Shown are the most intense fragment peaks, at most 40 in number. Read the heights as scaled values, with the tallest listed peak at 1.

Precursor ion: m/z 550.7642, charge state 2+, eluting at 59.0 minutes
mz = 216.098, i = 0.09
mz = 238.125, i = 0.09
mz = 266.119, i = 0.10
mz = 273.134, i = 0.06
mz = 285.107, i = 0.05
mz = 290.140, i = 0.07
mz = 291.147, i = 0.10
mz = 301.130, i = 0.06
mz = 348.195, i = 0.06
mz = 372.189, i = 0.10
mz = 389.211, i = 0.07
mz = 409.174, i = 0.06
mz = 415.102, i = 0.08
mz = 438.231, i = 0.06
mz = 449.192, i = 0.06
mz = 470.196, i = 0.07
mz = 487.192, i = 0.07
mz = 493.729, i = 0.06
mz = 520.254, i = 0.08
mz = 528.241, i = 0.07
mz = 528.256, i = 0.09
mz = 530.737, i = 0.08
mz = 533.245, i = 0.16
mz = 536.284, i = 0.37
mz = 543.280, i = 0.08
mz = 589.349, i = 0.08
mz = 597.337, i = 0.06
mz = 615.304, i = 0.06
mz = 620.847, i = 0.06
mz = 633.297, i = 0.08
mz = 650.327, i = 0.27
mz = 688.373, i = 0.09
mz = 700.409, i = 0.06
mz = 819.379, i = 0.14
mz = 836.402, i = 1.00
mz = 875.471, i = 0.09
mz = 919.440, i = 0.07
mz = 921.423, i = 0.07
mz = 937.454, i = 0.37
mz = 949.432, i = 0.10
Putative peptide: YTWNFVDR 0.99
Chemical formula: C52H69N13O14
Monoisotopic mass: 1099.5087 Da
Precursor mass error: +4.7 ppm
Organism: Flavobacterium johnsoniae
Observed mass: 1099.514 Da
Order not fixed by the main ion series: V6-R8
Marked peaks:
y3 389.211
y4 536.284
y5 650.327
y6 836.402
y7 937.454
y3-NH3 372.189
y5-NH3 633.297
y6-NH3 819.379
y7-H2O 919.440
int. WN-CO 273.134
int. WN 301.130

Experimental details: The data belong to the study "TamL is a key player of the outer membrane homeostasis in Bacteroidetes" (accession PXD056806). Sample origin: Flavobacterium johnsoniae. Sample details: medium: CYE medium. Cleavage enzyme: trypsin. Which instrument? timsTOF Pro.